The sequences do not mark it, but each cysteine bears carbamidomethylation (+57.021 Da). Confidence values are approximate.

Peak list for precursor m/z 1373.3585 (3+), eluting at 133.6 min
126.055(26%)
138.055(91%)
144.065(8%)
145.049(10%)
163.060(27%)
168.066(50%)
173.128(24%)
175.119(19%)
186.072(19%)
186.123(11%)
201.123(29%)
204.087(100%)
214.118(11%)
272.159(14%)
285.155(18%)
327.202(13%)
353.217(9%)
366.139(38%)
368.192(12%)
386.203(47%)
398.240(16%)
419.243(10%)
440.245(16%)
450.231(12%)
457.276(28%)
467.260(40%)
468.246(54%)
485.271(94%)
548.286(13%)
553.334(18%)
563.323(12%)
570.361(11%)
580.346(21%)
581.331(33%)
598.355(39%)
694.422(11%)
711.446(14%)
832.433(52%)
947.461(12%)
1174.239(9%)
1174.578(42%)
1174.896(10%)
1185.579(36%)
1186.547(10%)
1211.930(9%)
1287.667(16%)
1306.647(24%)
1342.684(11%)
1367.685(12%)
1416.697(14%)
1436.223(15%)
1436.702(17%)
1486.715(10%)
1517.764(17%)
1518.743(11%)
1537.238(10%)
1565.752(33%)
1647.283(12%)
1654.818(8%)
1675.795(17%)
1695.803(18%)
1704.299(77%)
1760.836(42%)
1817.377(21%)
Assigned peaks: 173.128 (a2), 175.119 (y1), 186.123 (internal GK), 201.123 (b2), 214.118 (internal NV), 272.159 (b3), 285.155 (internal ANV), 327.202 (internal NVI), 368.192 (b4-H2O), 386.203 (b4), 398.240 (internal LANV), 419.243 (y3), 457.276 (a5), 467.260 (b5-H2O), 468.246 (b5-NH3), 485.271 (b5), 548.286 (y4), 570.361 (a6), 580.346 (b6-H2O), 581.331 (b6-NH3), 598.355 (b6), 694.422 (b7-NH3), 711.446 (b7), 832.433 (y7), 947.461 (y8), 1174.578 (y10), 1185.579 (y21++), 1287.667 (y11), 1306.647 (y24++), 1342.684 (b28-H2O++), 1367.685 (parent-NH3+++), 1416.697 (y12), 1436.223 (y27++), 1486.715 (y28++), 1517.764 (y13), 1537.238 (y29++), 1565.752 (y30++), 1647.283 (y31++), 1654.818 (y14), 1675.795 (y32++), 1695.803 (y33-NH3++), 1704.299 (y33++), 1760.836 (y34++), 1817.377 (y35++)
ID: SLANVILGGYGTTSTAGGKPMEISGTHTEINLDNAVEMIR - 99%
Elemental formula: C175H289N49O61S2; Theoretical neutral mass: 4117.0460 Da; Mass error: +1.9 ppm; Matched intensity: 68%; Cleavages seen: 24 of 39; Species: Mus musculus

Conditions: Sample organism: Mus musculus. Recorded for this sample: genotype: wild type; material: kidney; extract: integral membrane fraction (carbonate-extracted); time: adult. Proteins were digested with trypsin.